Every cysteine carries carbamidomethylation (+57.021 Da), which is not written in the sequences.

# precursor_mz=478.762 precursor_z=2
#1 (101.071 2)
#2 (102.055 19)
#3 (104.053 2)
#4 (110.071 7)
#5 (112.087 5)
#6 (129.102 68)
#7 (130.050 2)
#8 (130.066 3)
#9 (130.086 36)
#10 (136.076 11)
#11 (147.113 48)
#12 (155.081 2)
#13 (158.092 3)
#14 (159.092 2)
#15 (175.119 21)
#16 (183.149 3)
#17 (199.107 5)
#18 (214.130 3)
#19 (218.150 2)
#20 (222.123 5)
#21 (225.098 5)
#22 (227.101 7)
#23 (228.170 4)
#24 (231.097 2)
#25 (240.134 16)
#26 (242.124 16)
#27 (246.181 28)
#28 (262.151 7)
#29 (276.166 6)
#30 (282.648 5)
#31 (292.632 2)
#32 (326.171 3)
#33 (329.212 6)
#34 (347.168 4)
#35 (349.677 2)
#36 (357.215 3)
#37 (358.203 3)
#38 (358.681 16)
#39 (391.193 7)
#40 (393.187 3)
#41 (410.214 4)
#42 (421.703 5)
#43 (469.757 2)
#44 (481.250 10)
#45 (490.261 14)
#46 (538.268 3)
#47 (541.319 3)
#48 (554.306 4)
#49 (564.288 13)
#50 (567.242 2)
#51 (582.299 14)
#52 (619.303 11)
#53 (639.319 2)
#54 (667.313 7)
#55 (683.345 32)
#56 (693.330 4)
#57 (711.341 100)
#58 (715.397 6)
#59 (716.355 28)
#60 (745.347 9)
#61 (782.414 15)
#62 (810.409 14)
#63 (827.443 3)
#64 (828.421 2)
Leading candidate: [Formyl]-GRPAATEVK
ID confidence: high, 85%
Close rivals: none
Formula: C40H69N13O14 | Share of listed intensity explained: 69% | Bond coverage: 6 of 8 | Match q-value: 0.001 | Protein: PC4 and SFRS1-interacting protein (PSIP1, O75475) | Protein's organism: Homo sapiens | Measured neutral mass: 955.509 Da
Peak identities:
* 147.113 = y1 +K
* 246.181 = y2 +V
* 715.397 = y7
* 358.203 = y7++
* 242.124 = b2 +[Formyl]-GR
* 410.214 = b4 +PA
* 481.250 = b5 +A
* 582.299 = b6 +T
* 711.341 = b7 +E
* 810.409 = b8 +V
* 129.102 = y1-H2O
* 130.086 = y1-NH3
* 228.170 = y2-H2O
* 357.215 = y3-H2O
* 225.098 = b2-NH3
* 393.187 = b4-NH3
* 564.288 = b6-H2O
* 282.648 = b6-H2O++
* 693.330 = b7-H2O
* 347.168 = b7-H2O++
* 214.130 = a2
* 554.306 = a6
* 683.345 = a7
* 782.414 = a8
* 469.757 = precursor-H2O++
* 231.097 = int TE
* 240.134 = int PAA
* 102.055 = Imm-E
* 112.087 = Imm-R-NH3

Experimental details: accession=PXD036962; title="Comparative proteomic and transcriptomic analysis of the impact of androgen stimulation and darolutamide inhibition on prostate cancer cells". The specimen is from Homo sapiens. The protease used was trypsin. Instrument = Q Exactive Plus; fragmentation = HCD.